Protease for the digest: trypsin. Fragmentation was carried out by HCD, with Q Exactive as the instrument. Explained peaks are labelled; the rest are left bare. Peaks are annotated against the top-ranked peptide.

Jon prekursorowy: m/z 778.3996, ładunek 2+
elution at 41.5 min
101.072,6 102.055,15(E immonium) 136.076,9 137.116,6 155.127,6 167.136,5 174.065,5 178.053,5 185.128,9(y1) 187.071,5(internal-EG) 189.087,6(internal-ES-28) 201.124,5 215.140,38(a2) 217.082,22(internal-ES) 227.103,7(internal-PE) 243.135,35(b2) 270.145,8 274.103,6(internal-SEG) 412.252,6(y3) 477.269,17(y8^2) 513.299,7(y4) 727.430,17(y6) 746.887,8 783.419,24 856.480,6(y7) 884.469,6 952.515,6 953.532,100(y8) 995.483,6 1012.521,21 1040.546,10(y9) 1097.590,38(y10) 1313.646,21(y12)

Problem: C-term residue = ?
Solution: R, arginine.

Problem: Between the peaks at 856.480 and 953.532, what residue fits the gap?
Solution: The spacing comes out at 97.052. That corresponds to proline (P), residue mass 97.053.

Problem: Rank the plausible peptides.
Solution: LESEGSPETLTNLR[+10.0083]
Probability: 0.99
Other candidates: none in contention

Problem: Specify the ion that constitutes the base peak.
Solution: The peak at m/z 953.532 belongs to y8, i.e. the last 8 residues (PETLTNLR), charge 1+.

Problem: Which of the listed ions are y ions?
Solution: y1, y3, y4, y6, y7, y8, y9, y10 and y12.